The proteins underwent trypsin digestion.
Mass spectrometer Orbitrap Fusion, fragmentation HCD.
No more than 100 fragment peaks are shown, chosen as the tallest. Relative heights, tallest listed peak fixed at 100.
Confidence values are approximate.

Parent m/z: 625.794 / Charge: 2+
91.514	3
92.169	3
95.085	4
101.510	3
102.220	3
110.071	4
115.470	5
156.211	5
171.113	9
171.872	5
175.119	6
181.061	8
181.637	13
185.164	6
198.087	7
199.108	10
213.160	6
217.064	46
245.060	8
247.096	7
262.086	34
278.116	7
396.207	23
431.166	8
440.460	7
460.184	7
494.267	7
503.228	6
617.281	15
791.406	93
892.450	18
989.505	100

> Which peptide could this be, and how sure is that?
M[Oxidation]NPTPAETFAR 99%

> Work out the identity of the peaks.
PT-CO internal (171.113), y1 (175.119), b2-CH4SO (198.087), PT internal (199.108), b2-NH3 (245.060), b2 (262.086), y7++ (396.207), b4 (460.184), y4 (494.267), prec-NH3++ (617.281), y7 (791.406), y8 (892.450), y9 (989.505)

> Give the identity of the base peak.
m/z 989.505 = y9; the last 9 residues (PTPAETFAR), charge 1+.

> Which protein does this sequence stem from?
(thale cress) hypothetical protein (AT9943_LOCUS18768, A0A7G2F6F4), residues 267 to 277; the same sequence is also encoded elsewhere (other genes: 3).